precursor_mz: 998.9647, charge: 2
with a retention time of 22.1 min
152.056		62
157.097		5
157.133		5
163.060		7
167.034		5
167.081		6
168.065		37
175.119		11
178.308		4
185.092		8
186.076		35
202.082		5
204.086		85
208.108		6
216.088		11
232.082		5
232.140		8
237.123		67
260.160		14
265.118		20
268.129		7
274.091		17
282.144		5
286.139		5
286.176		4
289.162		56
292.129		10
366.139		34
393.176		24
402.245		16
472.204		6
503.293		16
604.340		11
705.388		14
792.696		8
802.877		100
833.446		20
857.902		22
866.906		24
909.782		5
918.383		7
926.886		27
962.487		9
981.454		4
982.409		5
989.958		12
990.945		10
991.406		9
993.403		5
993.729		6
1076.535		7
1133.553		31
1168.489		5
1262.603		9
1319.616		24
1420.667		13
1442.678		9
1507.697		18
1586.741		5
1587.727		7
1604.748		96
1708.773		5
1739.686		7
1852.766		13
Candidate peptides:
1. TYQPSTGEGNEQTTTIGGR | secure
Mods: none
Precursor error: +0.7 ppm
Backbone bonds with an ion: 17 of 18
Precursor neutral mass: 1995.915 Da
Peptide ends: one end was not made by the enzyme
Order taken from the database: T1-Y2
Fragment assignments:
* 175.119 = y1
* 232.140 = y2
* 289.162 = y3
* 402.245 = y4
* 503.293 = y5
* 604.340 = y6
* 705.388 = y7
* 833.446 = y8
* 962.487 = y9
* 1076.535 = y10
* 1133.553 = y11
* 1262.603 = y12
* 1319.616 = y13
* 1420.667 = y14
* 1507.697 = y15
* 1604.748 = y16
* 802.877 = y16++
* 866.906 = y17++
* 265.118 = b2
* 393.176 = b3
* 1708.773 = b16
* 1586.741 = y16-H2O
* 1587.727 = y16-NH3
* 857.902 = y17-H2O++
* 237.123 = a2
* 989.958 = p-H2O++
* 157.097 = int. PS-CO
* 167.081 = int. PS-H2O
* 185.092 = int. PS
* 268.129 = int. PST-H2O
* 286.139 = int. PST
* 292.129 = int. YQ
* 472.204 = int. PSTGE

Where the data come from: Enzyme: trypsin. The peptide ions were fragmented by HCD.